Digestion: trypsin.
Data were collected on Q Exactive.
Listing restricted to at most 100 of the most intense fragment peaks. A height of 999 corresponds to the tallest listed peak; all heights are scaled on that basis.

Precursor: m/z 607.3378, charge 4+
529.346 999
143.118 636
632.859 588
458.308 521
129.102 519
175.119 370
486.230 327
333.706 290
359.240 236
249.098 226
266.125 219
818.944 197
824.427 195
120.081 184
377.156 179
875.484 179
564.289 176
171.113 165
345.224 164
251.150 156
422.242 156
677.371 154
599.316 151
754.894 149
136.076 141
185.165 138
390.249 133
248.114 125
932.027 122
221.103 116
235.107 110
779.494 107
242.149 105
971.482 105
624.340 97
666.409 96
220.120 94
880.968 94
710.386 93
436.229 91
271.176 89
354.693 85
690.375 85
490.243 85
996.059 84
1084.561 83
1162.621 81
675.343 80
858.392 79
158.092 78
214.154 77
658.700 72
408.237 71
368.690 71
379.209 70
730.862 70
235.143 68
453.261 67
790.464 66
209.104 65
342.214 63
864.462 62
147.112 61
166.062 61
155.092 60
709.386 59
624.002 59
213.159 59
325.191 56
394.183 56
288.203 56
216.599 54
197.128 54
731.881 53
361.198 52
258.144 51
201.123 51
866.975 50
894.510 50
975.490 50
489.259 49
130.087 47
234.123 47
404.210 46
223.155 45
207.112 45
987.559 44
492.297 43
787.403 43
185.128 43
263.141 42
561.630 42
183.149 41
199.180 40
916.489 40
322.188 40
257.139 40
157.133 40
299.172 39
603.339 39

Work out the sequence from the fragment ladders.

With m/z 607.3378 and charge 4+, the precursor has a neutral mass of 2425.322 Da.

Starting from water plus a proton (19.018), the y series reads from the C-terminus:
y1 175.119: +156.101 = R
y2 288.203: +113.084 = L/I
y3 359.240: +71.037 = A
y4 458.308: +99.068 = V
y5 529.346: +71.038 = A
y6 666.409: +137.063 = H
y7 779.494: +113.085 = L/I
y8 894.510: +115.016 = D
Taking the last y ion from MH+ leaves 1531.82 = a gap of unknown composition

The b ions, taken from the N-terminus, build up from a proton (1.007):
b2 171.113: +170.106 = a gap that could be A + V, or G + L/I
b3 299.172: +128.059 = Q
b4 436.229: +137.057 = H
b5 564.289: +128.060 = Q
b6 677.371: +113.082 = L/I
b7 790.464: +113.093 = L/I
b? 1162.621: +372.157 = tentatively W + W

From b 1162.621, y 894.510 and the neutral mass: 370.21 = a gap of unknown composition

These steps get as far as (170.106 Da)QHQLL(372.157 Da)(370.21 Da)DLHAVALR, leaving the gaps open. L is written for L/I.

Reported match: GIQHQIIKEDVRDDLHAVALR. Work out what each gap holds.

- GI: calculated 170.106, observed 170.106
- KED: calculated 372.164, observed 372.157
- VRD: calculated 370.196, observed 370.21
Calculated mass 2425.319 Da; observed 2425.322 Da.

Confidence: very high
Annotation:
* 143.118 = a2
* 157.133 = int AL-CO
* 158.092 = y1-NH3
* 171.113 = b2
* 175.119 = y1
* 185.128 = int AL
* 209.104 = int HA
* 214.154 = int IQ-CO
* 223.155 = int LH-CO
* 242.149 = int IQ
* 251.150 = int LH
* 258.144 = int KE
* 266.125 = int QH
* 271.176 = a3
* 288.203 = y2
* 299.172 = b3
* 322.188 = int LHA
* 325.191 = y6-NH3^2+
* 333.706 = y6^2+
* 342.214 = y3-NH3
* 359.240 = y3
* 379.209 = int IQH
* 390.249 = y7^2+
* 394.183 = int QHQ
* 408.237 = a4
* 422.242 = y11^3+
* 436.229 = b4
* 458.308 = y4
* 486.230 = int DVRD
* 529.346 = y5
* 564.289 = b5
* 632.859 = y11^2+
* 666.409 = y6
* 677.371 = b6
* 690.375 = y12^2+
* 754.894 = y13^2+
* 779.494 = y7
* 790.464 = b7
* 818.944 = y14^2+
* 824.427 = b14^2+
* 866.975 = y15-NH3^2+
* 875.484 = y15^2+
* 880.968 = b15^2+
* 894.510 = y8
* 932.027 = y16^2+
* 996.059 = y17^2+
* 1162.621 = b10